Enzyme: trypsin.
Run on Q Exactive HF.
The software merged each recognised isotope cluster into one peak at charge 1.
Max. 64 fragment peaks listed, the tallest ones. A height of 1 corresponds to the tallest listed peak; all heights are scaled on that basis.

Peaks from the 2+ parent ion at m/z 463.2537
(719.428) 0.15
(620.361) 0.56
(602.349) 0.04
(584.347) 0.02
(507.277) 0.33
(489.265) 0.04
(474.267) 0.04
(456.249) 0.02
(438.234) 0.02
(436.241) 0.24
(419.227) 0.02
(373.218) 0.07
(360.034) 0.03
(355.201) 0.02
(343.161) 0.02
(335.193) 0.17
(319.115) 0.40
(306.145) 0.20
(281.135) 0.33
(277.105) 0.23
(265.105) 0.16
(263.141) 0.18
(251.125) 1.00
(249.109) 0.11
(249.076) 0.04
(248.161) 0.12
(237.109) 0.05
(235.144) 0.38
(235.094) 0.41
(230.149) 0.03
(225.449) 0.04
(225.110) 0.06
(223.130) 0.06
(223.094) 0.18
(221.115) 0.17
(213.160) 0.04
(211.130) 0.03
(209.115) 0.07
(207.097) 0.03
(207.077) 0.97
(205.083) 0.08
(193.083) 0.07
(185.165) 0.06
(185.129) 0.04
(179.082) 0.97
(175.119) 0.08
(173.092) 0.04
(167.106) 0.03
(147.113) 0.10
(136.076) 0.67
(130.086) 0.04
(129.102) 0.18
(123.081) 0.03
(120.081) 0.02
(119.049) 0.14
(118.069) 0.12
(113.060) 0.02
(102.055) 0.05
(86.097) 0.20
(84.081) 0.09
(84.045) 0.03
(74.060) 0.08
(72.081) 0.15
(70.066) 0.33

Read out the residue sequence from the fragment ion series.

Neutral precursor mass: 924.493 Da, from m/z 463.2537 at charge 2+.

Start at 19.018 (water plus a proton) and follow the y series from the C-terminus:
y1 147.113: +128.095 = K
y2 248.161: +101.048 = T
y3 335.193: +87.032 = S
y4 436.241: +101.048 = T
y5 507.277: +71.036 = A
y6 620.361: +113.084 = L/I
y7 719.428: +99.067 = V
How far from the last y ion to MH+? 206.07 = Y with the terminal +43.01

Beginning at a proton (1.007), read the b ions from the N-terminus:
b1 207.077: +206.070 = Y with the terminal +43.01
b2 306.145: +99.068 = V
b3 419.227: +113.082 = L/I

The sequence assigned to this spectrum is [Carbamyl]-YVIATSTK, and its computed mass is 924.492 Da. Caveat: nothing in these steps tells L from I.

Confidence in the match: highly likely
Matched peaks: immonium V (72.081); immonium T (74.060); immonium K-NH3 (84.081); immonium L/I (86.097); y1-H2O+ (129.102); y1-NH3+ (130.086); immonium Y (136.076); y1+ (147.113); AT internal (173.092); a1+ (179.082); IA internal (185.129); VI-CO internal (185.165); b1+ (207.077); VI internal (213.160); y2-H2O+ (230.149); y2+ (248.161); b2+ (306.145); y3+ (335.193); b3+ (419.227); y4+ (436.241); y5-H2O+ (489.265); y5+ (507.277); y6-H2O+ (602.349); y6+ (620.361); y7+ (719.428)